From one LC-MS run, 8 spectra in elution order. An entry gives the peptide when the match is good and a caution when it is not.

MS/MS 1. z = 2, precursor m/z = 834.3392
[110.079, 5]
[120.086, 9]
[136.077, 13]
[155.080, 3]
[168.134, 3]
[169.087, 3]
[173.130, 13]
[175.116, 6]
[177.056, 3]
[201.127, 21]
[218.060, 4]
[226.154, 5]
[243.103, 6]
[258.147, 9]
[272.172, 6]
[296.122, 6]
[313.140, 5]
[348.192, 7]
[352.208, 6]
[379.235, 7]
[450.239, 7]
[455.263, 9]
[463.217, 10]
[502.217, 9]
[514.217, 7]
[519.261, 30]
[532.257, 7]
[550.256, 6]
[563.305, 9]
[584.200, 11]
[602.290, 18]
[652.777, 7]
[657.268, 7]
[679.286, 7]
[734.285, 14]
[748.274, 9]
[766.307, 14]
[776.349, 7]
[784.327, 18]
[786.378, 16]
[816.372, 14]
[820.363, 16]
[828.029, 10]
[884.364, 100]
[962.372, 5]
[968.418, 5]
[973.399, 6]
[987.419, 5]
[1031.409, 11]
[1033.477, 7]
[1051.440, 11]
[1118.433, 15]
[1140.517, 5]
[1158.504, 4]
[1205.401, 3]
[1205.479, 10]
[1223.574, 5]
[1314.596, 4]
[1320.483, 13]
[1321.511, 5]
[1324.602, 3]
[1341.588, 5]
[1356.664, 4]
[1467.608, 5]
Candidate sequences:
* SLFDSSM(ox)PST(ph)PM(ox)QK (strong)
* SLFDSSM(ox)PS(ph)TPM(ox)QK (very weak)
The site of the modification is ambiguous.
Modified residues: oxidation on M7, phosphorylation on T10 and oxidation on M12
Chemical formula: C66H107N16O28PS2
Calculated monoisotopic mass: 1666.6620 Da
Share of listed intensity explained: 57%
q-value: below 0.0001
Measured neutral mass: 1666.664 Da
Fragment annotation, assuming the first: y4 = 519.26, y7 = 884.36, y8 = 1031.41, y9 = 1118.43, y10 = 1205.48, y11 = 1320.48, y12 2+ = 734.29, b2 = 201.13, b3 = 348.19, b4 = 463.22, b5 = 550.26, b7 = 784.33, b9 = 968.42, y2-NH3 = 258.15, y4-CH4SO = 455.26, y5-H3PO4 = 602.29, y7-H3PO4 = 786.38, y7-CH4SO = 820.36, b7-H2O = 766.31, b10-H3PO4 = 1051.44, a2 = 173.13

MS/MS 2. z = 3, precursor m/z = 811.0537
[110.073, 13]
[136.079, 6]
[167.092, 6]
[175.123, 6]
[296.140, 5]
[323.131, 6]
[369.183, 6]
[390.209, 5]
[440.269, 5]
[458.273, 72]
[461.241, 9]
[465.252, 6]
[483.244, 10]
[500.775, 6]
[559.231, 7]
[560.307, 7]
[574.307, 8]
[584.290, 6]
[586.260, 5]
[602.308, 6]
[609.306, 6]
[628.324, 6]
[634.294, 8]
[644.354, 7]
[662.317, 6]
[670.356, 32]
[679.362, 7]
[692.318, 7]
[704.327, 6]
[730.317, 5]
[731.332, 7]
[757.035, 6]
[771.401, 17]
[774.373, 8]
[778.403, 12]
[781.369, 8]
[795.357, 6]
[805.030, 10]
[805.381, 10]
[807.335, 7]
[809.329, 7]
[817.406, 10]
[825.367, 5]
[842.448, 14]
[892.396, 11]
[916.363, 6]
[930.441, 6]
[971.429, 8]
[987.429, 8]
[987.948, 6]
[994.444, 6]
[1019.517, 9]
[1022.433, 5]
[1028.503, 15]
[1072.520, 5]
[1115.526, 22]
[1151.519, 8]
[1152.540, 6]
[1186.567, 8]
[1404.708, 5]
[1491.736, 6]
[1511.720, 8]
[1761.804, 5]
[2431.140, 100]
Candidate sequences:
* IIS(ph)PQRHDAFASGEATPDPSVR (strong)
Modified residues: phosphorylation on S3
Chemical formula: C101H160N31O37P
Calculated monoisotopic mass: 2430.1329 Da
Share of listed intensity explained: 55%
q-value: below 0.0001
Measured neutral mass: 2430.139 Da
Fragment annotation: y4 = 458.27, y6 = 670.36, y7 = 771.40, y8 = 842.45, y10 = 1028.50, y11 = 1115.53, y12 = 1186.57, b14 2+ = 795.36, b16 = 1761.80, b18 2+ = 987.43, y4-H2O = 440.27, b8-H3PO4 2+ = 465.25, b9-H3PO4 2+ = 500.78, b10-H3PO4 2+ = 574.31, b14-H3PO4 = 1491.74, prec-H3PO4 3+ = 778.40, prec-NH3 3+ = 805.38, prec = 2431.14, imm. H = 110.07

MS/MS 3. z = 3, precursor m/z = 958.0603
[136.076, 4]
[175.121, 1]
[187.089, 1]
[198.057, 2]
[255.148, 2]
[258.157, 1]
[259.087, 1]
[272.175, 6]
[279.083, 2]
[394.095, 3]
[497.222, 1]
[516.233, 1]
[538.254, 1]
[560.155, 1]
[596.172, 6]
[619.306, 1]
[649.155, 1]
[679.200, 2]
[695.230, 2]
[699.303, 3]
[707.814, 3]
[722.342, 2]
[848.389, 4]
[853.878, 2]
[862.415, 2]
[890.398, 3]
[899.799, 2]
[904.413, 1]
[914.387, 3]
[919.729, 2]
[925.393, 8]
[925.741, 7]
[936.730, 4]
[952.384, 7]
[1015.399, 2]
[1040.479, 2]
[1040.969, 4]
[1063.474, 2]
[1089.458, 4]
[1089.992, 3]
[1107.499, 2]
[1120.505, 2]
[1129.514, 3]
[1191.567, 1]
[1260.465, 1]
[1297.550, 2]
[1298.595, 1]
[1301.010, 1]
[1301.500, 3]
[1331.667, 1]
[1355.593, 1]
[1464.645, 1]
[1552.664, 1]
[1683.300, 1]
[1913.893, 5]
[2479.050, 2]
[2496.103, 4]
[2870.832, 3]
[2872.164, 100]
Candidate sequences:
* M(ox)MDSDVTSGQGAFDRKDS(ph)FGNEEPR (weak)
* MM(ox)DSDVTSGQGAFDRKDS(ph)FGNEEPR (weak)
The site of the modification is ambiguous.
Measured neutral mass: 2871.159 Da
Fragment annotation, assuming the first: y1 = 175.12, y2 = 272.18, y7 = 848.39, y8 = 1015.40, y11 2+ = 707.81, y19 2+ = 1089.46, y22 = 2479.05, y23 2+ = 1297.55, b2 = 279.08, b5 = 596.17, b6 = 695.23, b23 2+ = 1301.01, y2-NH3 = 255.15, y11-NH3 2+ = 699.30, y19-H3PO4 2+ = 1040.48, y20-H3PO4 2+ = 1089.99, y23-H3PO4 = 2496.10, prec-H3PO4 3+ = 925.39, prec-CH4SO 3+ = 936.73, prec-NH3 3+ = 952.38, prec = 2872.16

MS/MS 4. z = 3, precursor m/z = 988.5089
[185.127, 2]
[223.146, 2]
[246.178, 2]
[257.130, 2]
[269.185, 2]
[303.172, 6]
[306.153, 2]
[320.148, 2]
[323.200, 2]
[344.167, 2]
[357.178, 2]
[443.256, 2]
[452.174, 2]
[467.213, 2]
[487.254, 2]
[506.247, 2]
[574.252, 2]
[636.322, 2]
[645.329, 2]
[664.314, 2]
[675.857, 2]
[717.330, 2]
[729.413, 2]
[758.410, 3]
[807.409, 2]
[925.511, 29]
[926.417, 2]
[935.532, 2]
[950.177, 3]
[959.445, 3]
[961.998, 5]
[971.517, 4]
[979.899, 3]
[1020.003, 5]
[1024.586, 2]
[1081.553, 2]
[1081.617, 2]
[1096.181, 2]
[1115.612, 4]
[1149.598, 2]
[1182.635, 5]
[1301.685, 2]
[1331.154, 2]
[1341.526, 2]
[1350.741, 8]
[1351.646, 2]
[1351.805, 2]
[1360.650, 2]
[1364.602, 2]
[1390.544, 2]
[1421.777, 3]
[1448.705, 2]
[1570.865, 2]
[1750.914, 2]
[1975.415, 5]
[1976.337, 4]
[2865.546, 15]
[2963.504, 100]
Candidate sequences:
* S(ph)TSIRQPLIHSQNAPATGVPVPTLDQR (moderate)
* STS(ph)IRQPLIHSQNAPATGVPVPTLDQR (very weak)
* ST(ph)SIRQPLIHSQNAPATGVPVPTLDQR (very weak)
The site of the modification is ambiguous.
Measured neutral mass: 2962.505 Da
Fragment annotation, assuming the first: y2 = 303.17, y8 = 925.51, y9 = 1024.59, y10 = 1081.62, y11 = 1182.64, y13 = 1350.74, y14 = 1421.78, y17 = 1750.91, b14 2+ = 807.41, b19 2+ = 1020.00, b25 2+ = 1331.15, b10-H3PO4 = 1115.61, b14-H3PO4 2+ = 758.41, prec = 2963.50, internal LDQ = 357.18

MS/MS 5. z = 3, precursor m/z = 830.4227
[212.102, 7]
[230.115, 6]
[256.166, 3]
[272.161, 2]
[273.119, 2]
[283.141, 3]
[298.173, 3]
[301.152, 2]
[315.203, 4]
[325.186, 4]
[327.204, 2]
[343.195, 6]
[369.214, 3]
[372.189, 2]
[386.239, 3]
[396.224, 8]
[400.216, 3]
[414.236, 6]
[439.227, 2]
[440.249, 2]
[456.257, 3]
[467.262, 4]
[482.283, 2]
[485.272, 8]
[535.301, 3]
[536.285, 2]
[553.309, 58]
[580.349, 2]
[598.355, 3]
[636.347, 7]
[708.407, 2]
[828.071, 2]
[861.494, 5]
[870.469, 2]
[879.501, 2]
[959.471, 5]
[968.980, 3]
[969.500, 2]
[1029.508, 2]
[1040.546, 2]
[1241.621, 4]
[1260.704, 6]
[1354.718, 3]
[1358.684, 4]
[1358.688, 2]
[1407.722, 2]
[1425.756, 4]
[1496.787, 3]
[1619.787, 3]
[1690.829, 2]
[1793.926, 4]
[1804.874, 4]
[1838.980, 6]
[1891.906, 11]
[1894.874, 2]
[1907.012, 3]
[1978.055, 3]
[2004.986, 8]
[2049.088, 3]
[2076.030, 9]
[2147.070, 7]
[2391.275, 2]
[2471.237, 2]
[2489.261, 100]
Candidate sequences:
* ASALAALSNAFNPSSKPKT(ph)PPPSR (moderate)
* ASALAALSNAFNPSS(ph)KPKTPPPSR (very weak)
* ASALAALSNAFNPS(ph)SKPKTPPPSR (very weak)
The site of the modification is ambiguous.
Measured neutral mass: 2488.246 Da
Fragment annotation, assuming the first: y4 = 456.26, y5 = 553.31, y8 = 959.47, y12 = 1358.68, y14 = 1619.79, y15 = 1690.83, y16 = 1804.87, y17 = 1891.91, y18 = 2004.99, y19 = 2076.03, y20 = 2147.07, b3 = 230.12, b4 = 343.20, b5 = 414.24, b6 = 485.27, b7 = 598.36, b10 = 870.47, b19 2+ = 968.98, y4-NH3 = 439.23, y5-H2O = 535.30, y5-NH3 = 536.29, y6-H3PO4 = 636.35, y8-H3PO4 = 861.49, y12-H3PO4 = 1260.70, y17-H3PO4 = 1793.93, y18-H3PO4 = 1907.01, y19-H3PO4 = 1978.06, y19-H2O 2+ = 1029.51, y20-H3PO4 = 2049.09, b3-H2O = 212.10, b4-H2O = 325.19, b5-H2O = 396.22, b6-H2O = 467.26, b7-H2O = 580.35, b19-H3PO4 = 1838.98, a4 = 315.20, a5 = 386.24, prec = 2489.26, internal ALA = 256.17, internal SAL = 272.16, internal SNA = 273.12, internal ALAA = 327.20, internal PSSK = 400.22

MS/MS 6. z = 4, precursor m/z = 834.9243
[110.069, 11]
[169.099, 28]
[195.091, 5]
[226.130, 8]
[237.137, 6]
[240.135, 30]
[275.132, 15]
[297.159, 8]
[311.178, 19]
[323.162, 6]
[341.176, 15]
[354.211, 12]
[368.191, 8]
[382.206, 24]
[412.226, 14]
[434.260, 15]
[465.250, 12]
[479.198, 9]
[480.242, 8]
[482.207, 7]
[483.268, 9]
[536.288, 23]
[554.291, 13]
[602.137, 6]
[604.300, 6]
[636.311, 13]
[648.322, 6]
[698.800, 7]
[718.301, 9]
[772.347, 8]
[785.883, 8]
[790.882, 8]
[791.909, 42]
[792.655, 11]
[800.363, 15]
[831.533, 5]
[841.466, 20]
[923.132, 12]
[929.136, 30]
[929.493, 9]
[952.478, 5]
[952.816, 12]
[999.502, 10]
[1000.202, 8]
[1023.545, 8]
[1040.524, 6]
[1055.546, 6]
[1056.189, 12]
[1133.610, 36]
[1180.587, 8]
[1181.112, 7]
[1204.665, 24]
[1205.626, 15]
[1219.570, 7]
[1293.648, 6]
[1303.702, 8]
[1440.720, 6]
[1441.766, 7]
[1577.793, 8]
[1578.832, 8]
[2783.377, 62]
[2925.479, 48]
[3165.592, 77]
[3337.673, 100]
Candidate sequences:
* TAPAAAAPTPQPHHHHHHHVAPTISVSDSSLK (strong)
Modified residues: none
Chemical formula: C146H222N48O43
Calculated monoisotopic mass: 3335.6660 Da
Share of listed intensity explained: 37%
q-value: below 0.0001
Measured neutral mass: 3335.668 Da
Fragment annotation: y4 = 434.26, y6 = 636.31, y7 2+ = 368.19, y11 = 1133.61, y12 = 1204.67, y13 = 1303.70, y21 2+ = 1180.59, y25 = 2783.38, y27 = 2925.48, y28 3+ = 999.50, y30 3+ = 1055.55, b4 = 341.18, b5 = 412.23, b7 = 554.29, b6-H2O = 465.25, b7-H2O = 536.29, internal APA = 240.14, internal PAAAA = 382.21, imm. H = 110.07

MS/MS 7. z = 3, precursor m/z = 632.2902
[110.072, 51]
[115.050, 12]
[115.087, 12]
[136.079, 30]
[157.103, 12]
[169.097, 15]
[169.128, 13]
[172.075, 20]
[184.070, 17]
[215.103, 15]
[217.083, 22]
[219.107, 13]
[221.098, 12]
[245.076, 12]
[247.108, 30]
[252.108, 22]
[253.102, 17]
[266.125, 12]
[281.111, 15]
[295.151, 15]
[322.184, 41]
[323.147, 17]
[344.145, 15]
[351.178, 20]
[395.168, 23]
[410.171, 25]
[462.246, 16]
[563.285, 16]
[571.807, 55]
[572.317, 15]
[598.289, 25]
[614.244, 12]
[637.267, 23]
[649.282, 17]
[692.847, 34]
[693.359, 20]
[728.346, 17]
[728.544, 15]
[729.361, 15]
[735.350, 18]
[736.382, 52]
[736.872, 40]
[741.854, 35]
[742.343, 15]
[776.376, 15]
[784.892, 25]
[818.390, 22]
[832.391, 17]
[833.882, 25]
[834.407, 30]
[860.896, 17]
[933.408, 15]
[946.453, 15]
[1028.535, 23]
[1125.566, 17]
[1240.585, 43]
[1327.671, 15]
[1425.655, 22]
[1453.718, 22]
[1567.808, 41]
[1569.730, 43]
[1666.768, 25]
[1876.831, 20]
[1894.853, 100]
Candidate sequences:
* GGGGPSGGQPPLSSNRS(ph)FR (moderate)
* GGGGPSGGQPPLS(ph)SNRSFR (very weak)
* GGGGPSGGQPPLSS(ph)NRSFR (very weak)
The site of the modification is ambiguous.
Measured neutral mass: 1893.849 Da
Fragment annotation, assuming the first: y2 = 322.18, y4 2+ = 323.15, y7 = 933.41, y10 = 1240.59, y12 = 1425.66, y13 2+ = 741.85, y14 = 1569.73, y15 = 1666.77, y15 2+ = 833.88, b2 = 115.05, b3 = 172.08, y10-H3PO4 2+ = 571.81, y12-H3PO4 = 1327.67, y13-H3PO4 2+ = 692.85, y14-H3PO4 2+ = 736.38, y15-H3PO4 2+ = 784.89, b6-H2O = 395.17, b9-H2O = 637.27, prec = 1894.85

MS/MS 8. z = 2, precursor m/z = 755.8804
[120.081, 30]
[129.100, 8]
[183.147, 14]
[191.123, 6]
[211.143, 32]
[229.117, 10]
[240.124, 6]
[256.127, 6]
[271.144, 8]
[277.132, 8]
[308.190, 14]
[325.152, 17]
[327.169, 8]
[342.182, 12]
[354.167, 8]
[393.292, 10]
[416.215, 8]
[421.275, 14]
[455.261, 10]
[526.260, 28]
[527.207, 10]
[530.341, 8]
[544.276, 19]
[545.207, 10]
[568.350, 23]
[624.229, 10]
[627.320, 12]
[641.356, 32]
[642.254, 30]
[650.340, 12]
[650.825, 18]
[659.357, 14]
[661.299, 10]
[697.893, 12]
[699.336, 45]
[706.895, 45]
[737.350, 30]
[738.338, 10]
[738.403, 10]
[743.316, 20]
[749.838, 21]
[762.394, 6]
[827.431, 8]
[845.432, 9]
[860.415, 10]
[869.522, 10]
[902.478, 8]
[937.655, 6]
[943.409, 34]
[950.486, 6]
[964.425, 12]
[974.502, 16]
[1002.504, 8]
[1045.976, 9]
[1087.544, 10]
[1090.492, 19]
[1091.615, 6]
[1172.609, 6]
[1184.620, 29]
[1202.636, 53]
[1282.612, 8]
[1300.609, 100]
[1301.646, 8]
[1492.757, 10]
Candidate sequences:
* LPPLFSLTPSSS(ph)GK (weak)
* LPPLFSLTPSS(ph)SGK (very weak)
* LPPLFSLTPS(ph)SSGK (very weak)
The site of the modification is ambiguous.
Measured neutral mass: 1509.746 Da
Fragment annotation, assuming the first: y5 = 545.21, y6 = 642.25, y9 = 943.41, y10 = 1090.49, y12 = 1300.61, y12 2+ = 650.83, y13 2+ = 699.34, b2 = 211.14, b4 = 421.28, b5 = 568.35, b8 = 869.52, y6-H3PO4 = 544.28, y6-H2O = 624.23, y9-H3PO4 = 845.43, y12-H3PO4 = 1202.64, y12-H2O = 1282.61, y13-H3PO4 2+ = 650.34, a2 = 183.15, prec-H3PO4 2+ = 706.90, imm. F = 120.08

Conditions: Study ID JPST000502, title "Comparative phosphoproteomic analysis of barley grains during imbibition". The study asks how after-ripening, which reduces grain dormancy, changes phosphosignaling in barley embryos during water imbibition. Freshly harvested and after-ripened half-grains were imbibed for 0, 1, 3 and 10 h, and the phosphoproteomes of the dissected embryos were compared. Sample conditions: organism: Hordeum vulgare; strain: Golden Promise; material: embryo; extract: phosphopeptide enrichment (HAMMOC, titania). The protease used was trypsin. Measurements were performed with TripleTOF 5600 as the instrument.